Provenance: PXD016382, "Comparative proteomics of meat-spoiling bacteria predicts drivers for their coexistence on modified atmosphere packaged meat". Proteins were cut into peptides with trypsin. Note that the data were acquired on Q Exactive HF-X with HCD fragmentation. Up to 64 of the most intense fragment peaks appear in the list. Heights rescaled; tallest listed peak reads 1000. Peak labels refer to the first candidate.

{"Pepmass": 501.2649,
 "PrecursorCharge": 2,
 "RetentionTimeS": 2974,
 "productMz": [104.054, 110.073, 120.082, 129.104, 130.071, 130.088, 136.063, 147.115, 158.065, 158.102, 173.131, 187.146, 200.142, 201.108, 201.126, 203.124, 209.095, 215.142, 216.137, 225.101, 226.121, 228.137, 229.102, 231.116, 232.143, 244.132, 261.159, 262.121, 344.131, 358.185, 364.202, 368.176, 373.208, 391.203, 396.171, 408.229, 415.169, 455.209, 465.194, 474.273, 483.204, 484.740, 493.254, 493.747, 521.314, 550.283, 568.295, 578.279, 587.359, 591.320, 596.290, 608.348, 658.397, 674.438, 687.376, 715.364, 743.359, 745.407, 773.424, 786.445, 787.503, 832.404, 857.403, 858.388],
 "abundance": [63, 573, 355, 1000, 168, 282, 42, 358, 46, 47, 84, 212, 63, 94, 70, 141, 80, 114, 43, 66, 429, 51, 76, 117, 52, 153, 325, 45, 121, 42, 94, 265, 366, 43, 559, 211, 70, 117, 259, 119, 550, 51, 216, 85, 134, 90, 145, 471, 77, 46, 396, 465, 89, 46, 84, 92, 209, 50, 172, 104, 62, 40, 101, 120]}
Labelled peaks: 232.143 (y2+ +GR); 474.273 (y4+ +IE); 587.359 (y5+ +I); 658.397 (y6+ +A); 773.424 (y7+ +D); 158.065 (b1+ +[Delta:H(2)C(2)]-M); 229.102 (b2+ +A); 344.131 (b3+ +D); 415.169 (b4+ +A); 130.071 (a1+); 201.108 (a2+); 104.054 (immonium M)
Call: [Delta:H(2)C(2)]-MADAIIEGR
Chance of being right: 40%
Other contenders: none
Precursor neutral mass: 1000.515 Da